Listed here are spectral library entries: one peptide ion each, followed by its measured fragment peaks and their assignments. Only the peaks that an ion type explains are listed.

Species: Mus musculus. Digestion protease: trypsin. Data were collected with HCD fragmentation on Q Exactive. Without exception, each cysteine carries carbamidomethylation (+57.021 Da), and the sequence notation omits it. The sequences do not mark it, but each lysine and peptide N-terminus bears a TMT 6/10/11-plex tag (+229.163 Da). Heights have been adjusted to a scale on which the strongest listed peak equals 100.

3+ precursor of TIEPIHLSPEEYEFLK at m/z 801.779
110.071 [100] = H immonium
120.081 [3] = F immonium
136.076 [4] = Y immonium
199.108 [6] = internal-EP-CO
223.155 [5] = internal-IH-CO
227.102 [10] = internal-EP
230.170 [25] = intact tag
251.150 [8] = internal-IH
303.222 [2] = a1
320.171 [2] = internal-HLS-H2O
331.217 [12] = b1
338.181 [2] = internal-HLS
356.144 [8] = internal-PEE
376.275 [28] = y1
416.306 [4] = a2
444.301 [13] = b2
460.773 [25] = b6^2
489.359 [15] = y2
517.316 [3] = b7^2
545.349 [4] = a3
551.825 [3] = b8-H2O^2
560.831 [3] = b8^2
573.344 [43] = b3
636.427 [16] = y3
670.396 [19] = b4
755.485 [21] = a5
765.469 [9] = y4
783.480 [59] = b5
892.544 [3] = a6
920.539 [6] = b6
928.532 [7] = y5
1057.576 [3] = y6
1283.670 [7] = y8
1370.700 [3] = y9
1371.708 [3] = y9 isotope
Confidence: 99%

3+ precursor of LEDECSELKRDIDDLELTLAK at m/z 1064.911
102.055 [7] = E immonium
230.170 [100] = intact tag
245.077 [14] = internal-ED
376.276 [71] = y1
447.313 [49] = y2
560.397 [27] = y3
661.444 [40] = y4
774.529 [23] = y5
859.952 [6] = b10^2
903.573 [9] = y6
908.965 [4] = b11-NH3^2
917.469 [42] = b11^2
1016.657 [28] = y7
1031.521 [24] = b13^2
1059.240 [7] = parent-NH3^3
1089.039 [28] = b14^2
1131.685 [15] = y8
1210.101 [7] = b16^2
1210.601 [12] = b16^2 isotope
1359.792 [9] = y10
Confidence: 99%

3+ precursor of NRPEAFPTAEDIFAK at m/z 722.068
120.081 [39] = F immonium
171.113 [9] = internal-PT-CO
181.097 [10] = internal-PT-H2O
199.108 [11] = internal-PT
230.170 [100] = intact tag
363.709 [26] = b4^2
376.276 [82] = y1
399.227 [13] = b5^2
447.313 [80] = y2
472.762 [20] = b6^2
483.288 [9] = b2-NH3
514.215 [13] = internal-PTAED
521.288 [13] = b7^2
562.807 [17] = b8-H2O^2
571.812 [21] = b8^2
577.355 [30] = y3-NH3
594.382 [79] = y3
607.331 [15] = b9^2
671.852 [13] = b10^2
707.465 [24] = y4
729.366 [87] = b11^2
780.421 [15] = b5-NH3
822.494 [12] = y5
916.523 [21] = a6
927.490 [16] = b6-NH3
944.517 [18] = b6
1457.718 [11] = b11
Confidence: 99%

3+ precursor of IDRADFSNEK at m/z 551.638
102.055 [5] = E immonium
120.081 [49] = F immonium
230.170 [100] = intact tag
307.695 [21] = b3^2
315.260 [8] = a1
343.172 [7] = internal-DRA
343.254 [13] = b1
376.275 [49] = y1
400.727 [72] = b5^2
458.281 [22] = b2
487.308 [8] = y2-H2O
505.318 [20] = y2
597.355 [12] = b3-NH3
598.316 [8] = y8^2
619.362 [13] = y3
668.393 [9] = b4-NH3
706.391 [12] = y4
783.418 [26] = b5-NH3
800.446 [7] = b5
853.461 [22] = y5
Confidence: 99%